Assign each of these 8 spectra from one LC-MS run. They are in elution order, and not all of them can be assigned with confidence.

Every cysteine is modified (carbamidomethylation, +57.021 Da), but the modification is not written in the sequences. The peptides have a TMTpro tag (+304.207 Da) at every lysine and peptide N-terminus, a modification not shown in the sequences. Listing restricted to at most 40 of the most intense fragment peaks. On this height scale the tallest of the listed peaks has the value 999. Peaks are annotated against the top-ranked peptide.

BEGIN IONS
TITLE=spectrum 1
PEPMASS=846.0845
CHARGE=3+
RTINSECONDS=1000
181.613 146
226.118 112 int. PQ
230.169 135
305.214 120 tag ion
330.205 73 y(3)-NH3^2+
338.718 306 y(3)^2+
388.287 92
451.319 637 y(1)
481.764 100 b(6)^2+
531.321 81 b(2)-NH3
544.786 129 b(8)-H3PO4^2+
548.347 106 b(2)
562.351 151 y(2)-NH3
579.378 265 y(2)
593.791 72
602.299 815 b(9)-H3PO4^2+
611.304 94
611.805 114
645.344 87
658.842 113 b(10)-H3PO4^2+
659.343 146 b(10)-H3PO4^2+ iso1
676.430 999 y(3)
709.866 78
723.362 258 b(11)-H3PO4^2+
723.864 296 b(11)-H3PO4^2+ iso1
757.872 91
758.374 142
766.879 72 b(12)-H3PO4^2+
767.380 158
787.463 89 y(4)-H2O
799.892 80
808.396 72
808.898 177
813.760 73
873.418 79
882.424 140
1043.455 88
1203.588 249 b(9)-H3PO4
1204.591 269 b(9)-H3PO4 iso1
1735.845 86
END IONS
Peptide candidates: {"SRPTSEGS(+79.97)DIESTEPQK": "95%"}
Formula: C90[13C]14H173N24[15N]4O42P | Calculated monoisotopic mass: 2535.2351 Da | Cleavages seen: 5 of 16 | Protein's organism: Homo sapiens | Residues the ladder does not order: S1-R2, P3-E6, G7-E14

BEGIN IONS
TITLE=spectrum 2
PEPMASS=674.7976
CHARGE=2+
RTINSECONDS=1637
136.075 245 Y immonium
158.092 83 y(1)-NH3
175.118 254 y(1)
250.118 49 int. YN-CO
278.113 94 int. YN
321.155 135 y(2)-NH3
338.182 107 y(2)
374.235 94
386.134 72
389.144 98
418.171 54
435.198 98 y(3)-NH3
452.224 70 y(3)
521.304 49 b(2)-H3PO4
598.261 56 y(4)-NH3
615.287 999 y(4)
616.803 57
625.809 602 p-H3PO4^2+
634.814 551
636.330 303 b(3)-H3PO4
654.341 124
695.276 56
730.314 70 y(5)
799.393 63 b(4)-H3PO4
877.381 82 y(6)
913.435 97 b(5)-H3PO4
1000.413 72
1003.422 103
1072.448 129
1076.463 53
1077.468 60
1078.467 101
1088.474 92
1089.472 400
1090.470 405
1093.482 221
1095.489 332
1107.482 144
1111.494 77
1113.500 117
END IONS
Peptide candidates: {"S(+79.97)FDYNYR": "99%"}
Formula: C52[13C]7H83N12[15N]2O20P | Calculated monoisotopic mass: 1347.5821 Da | Cleavages seen: 6 of 6 | Protein's organism: Homo sapiens | Residues the ladder does not order: none

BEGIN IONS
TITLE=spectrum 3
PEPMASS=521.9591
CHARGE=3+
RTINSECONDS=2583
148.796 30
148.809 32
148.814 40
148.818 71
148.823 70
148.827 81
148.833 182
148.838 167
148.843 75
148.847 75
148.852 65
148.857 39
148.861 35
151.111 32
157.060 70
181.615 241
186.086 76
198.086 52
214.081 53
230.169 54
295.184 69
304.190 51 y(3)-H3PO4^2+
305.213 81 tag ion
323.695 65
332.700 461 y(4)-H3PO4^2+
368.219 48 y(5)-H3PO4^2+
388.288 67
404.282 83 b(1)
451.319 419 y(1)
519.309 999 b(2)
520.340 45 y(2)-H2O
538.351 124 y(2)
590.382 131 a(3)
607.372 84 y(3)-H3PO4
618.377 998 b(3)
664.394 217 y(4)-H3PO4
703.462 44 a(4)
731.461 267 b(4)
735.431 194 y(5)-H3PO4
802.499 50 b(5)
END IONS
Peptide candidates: {"VDVIAGS(+79.97)SK": "98%"}
Formula: C53[13C]14H117N12[15N]4O23P | Calculated monoisotopic mass: 1562.8566 Da | Cleavages seen: 7 of 8 | Protein's organism: Homo sapiens | Residues the ladder does not order: G6-S7

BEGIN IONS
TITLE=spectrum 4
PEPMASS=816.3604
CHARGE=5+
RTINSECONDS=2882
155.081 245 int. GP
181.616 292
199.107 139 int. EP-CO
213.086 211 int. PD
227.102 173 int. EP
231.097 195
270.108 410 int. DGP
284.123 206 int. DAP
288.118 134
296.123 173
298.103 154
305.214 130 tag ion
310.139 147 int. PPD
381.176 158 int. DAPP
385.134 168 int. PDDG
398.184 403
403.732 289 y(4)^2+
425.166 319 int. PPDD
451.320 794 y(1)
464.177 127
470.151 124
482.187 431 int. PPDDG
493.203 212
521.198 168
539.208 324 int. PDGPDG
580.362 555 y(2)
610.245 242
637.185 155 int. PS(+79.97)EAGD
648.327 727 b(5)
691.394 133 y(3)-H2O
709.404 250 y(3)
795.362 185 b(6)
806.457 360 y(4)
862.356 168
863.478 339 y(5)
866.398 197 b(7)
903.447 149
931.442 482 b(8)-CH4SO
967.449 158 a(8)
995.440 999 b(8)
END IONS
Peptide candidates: {"GGGGDM(+15.99)AEPS(+79.97)EAGDAPPDDGPPGELGPDGPDGPEEK": "90%"}
Formula: C154[13C]14H256N39[15N]4O70PS | Calculated monoisotopic mass: 4076.7604 Da | Cleavages seen: 9 of 35 | Protein's organism: Homo sapiens | Residues the ladder does not order: G1-D5, P9-D31

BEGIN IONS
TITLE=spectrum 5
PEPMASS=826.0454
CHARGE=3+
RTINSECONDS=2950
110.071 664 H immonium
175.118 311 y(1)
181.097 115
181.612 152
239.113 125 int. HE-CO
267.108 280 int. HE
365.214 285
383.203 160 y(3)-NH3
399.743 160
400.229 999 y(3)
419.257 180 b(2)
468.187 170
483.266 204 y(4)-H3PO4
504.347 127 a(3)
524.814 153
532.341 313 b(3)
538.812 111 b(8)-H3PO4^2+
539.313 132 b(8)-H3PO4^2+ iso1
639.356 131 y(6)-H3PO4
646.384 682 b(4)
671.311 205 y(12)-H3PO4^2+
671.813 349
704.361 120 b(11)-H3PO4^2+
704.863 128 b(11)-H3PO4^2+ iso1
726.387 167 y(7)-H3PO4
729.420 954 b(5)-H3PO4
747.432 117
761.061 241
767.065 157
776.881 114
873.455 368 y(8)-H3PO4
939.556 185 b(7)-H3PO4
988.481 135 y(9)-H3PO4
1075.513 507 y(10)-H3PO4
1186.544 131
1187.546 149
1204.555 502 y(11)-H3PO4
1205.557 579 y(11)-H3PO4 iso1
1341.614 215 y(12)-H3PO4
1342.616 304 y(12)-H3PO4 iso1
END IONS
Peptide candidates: {"GGLNT(+79.97)PLHESDFSGVT(+79.97)PQR": "99%"}
Formula: C94[13C]7H161N27[15N]2O39P2 | Calculated monoisotopic mass: 2475.1157 Da | Cleavages seen: 5 of 18 | Protein's organism: Homo sapiens | Residues the ladder does not order: G1-G2, T5-T16, P17-Q18

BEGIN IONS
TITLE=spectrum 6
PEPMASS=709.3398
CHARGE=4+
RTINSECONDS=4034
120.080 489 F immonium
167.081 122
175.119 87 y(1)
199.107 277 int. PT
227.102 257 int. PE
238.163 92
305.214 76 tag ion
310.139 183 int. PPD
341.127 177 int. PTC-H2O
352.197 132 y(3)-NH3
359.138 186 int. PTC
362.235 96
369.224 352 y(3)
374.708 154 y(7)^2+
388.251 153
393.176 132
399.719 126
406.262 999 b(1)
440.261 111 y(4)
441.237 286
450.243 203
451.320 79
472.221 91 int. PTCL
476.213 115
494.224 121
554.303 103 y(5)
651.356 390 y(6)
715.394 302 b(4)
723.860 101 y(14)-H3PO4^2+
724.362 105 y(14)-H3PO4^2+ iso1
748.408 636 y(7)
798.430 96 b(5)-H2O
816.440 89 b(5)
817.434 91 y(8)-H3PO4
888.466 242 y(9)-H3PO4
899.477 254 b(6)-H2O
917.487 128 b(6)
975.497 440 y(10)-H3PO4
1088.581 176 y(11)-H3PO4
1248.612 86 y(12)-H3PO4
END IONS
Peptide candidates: {"TPPDTTFPEPTCLSAS(+79.97)PPNAPPR": "99%"}
Formula: C115[13C]7H190N29[15N]2O42PS | Calculated monoisotopic mass: 2833.3319 Da | Cleavages seen: 10 of 22 | Protein's organism: Homo sapiens | Residues the ladder does not order: P2-D4, F7-S16

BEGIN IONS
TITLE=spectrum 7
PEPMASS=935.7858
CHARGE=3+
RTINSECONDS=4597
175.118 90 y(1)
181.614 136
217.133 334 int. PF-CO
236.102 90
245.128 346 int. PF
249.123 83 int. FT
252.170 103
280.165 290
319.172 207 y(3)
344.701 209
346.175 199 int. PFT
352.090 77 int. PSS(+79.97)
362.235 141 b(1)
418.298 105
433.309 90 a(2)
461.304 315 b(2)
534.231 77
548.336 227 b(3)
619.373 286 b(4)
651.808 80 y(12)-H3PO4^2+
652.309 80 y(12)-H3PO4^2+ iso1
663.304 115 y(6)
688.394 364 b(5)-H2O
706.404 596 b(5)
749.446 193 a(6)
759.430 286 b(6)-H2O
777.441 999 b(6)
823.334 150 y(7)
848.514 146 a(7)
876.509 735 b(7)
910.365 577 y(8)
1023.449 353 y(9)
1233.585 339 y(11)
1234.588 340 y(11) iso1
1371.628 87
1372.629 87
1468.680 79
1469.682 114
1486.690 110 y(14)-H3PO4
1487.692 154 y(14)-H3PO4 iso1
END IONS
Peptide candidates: {"GVSASAVPFTPSS(+79.97)PLLSCSQEGSR": "75%", "GVSASAVPFT(+79.97)PSSPLLSCSQEGSR": "20%", "GVSASAVPFTPS(+79.97)SPLLSCSQEGSR": "5%"}
Protein's organism: Homo sapiens

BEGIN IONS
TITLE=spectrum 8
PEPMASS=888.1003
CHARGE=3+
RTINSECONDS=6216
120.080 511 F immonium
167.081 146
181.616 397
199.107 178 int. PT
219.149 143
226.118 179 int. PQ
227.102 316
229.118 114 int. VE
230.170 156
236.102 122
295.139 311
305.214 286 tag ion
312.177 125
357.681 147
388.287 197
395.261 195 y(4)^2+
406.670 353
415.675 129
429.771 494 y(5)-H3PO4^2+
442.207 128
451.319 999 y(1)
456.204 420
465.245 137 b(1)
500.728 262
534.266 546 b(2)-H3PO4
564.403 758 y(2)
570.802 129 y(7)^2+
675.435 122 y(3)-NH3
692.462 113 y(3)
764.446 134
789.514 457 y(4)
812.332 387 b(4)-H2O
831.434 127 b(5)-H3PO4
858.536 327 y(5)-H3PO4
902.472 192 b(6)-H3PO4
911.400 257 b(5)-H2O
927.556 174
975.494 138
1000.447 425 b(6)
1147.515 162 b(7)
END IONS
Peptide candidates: {"CS(+79.97)PTVAFVEFPSS(+79.97)PQLK": "95%"}
Formula: C102[13C]14H184N22[15N]4O38P2S | Calculated monoisotopic mass: 2661.2812 Da | Cleavages seen: 8 of 16 | Protein's organism: Homo sapiens | Residues the ladder does not order: S2-A6, V8-F10, P11-S13

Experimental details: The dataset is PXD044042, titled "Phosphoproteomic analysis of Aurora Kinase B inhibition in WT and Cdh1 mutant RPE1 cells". In terms of species, the sample is from Homo sapiens. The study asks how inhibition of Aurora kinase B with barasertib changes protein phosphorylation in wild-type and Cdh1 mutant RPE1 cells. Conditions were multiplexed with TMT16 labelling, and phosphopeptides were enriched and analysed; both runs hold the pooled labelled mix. Urea lysis, reduction/alkylation, LysC/trypsin digestion, TMT16 labelling, pooling, Fe-NTA phosphopeptide enrichment, StageTip desalting; hrMS2 on Orbitrap Eclipse (flow-through fractionated by basic reverse phase for RTS-SPS-MS3). Sample details: strain: RPE1; material: cells; tmt mix: wild type and Cdh1 mutant, barasertib and untreated. Digestion protease: trypsin. Run on Orbitrap Eclipse, fragmented with HCD.